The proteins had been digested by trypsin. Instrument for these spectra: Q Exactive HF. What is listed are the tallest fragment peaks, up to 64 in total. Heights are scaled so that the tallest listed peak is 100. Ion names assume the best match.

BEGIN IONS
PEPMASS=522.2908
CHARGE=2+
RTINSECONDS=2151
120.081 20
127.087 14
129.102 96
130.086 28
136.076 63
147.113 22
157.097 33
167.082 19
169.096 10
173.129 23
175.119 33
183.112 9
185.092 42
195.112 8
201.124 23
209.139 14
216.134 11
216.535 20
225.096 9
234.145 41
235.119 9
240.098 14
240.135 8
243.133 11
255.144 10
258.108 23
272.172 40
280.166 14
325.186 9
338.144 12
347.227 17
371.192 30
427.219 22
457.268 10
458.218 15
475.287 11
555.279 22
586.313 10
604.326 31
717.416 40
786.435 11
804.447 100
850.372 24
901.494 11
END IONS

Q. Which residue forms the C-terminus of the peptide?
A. K, that is, lysine.

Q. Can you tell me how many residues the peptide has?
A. Length: 10 residues.

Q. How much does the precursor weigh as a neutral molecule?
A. M = (m/z − 1.00728) × 2 = 1042.567 Da.

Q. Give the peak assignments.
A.
147.113	y1
234.145	y2
347.227	y3
475.287	y4
604.326	y5
717.416	y6
804.447	y7
901.494	y8
240.135	b3
129.102	y1-H2O
130.086	y1-NH3
216.134	y2-H2O
786.435	y7-H2O
371.192	IEQ internal
427.219	PSIE internal
555.279	PSIEQ internal

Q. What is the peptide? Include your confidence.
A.
#1 AAPSIEQISK	99%